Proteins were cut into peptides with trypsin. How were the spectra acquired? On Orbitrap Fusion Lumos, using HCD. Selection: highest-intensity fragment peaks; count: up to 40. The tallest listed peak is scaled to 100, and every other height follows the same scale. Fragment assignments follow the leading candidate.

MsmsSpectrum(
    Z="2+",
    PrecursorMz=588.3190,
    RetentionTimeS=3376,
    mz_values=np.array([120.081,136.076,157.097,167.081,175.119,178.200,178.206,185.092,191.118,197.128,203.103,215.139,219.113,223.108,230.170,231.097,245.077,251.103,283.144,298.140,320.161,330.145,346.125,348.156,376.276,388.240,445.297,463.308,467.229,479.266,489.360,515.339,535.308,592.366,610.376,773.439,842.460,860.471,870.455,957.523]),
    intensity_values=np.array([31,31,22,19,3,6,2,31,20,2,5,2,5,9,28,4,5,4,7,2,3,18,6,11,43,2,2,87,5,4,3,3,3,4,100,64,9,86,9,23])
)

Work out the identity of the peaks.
{"120.081": "immonium F", "136.076": "immonium Y", "157.097": "internal PS-CO", "167.081": "internal PS-H2O", "185.092": "internal PS", "191.118": "a2", "219.113": "b2", "223.108": "internal SY-CO", "230.170": "cleaved tag", "251.103": "internal SY", "330.145": "internal PSY-H2O", "348.156": "internal PSY", "376.276": "y1", "445.297": "y2-H2O", "463.308": "y2", "479.266": "y6 2+", "592.366": "y3-H2O", "610.376": "y3", "773.439": "y4", "842.460": "y5-H2O", "860.471": "y5", "957.523": "y6"}

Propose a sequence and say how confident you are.
AFPSYFSK[+229.1629]
P(correct): 0.99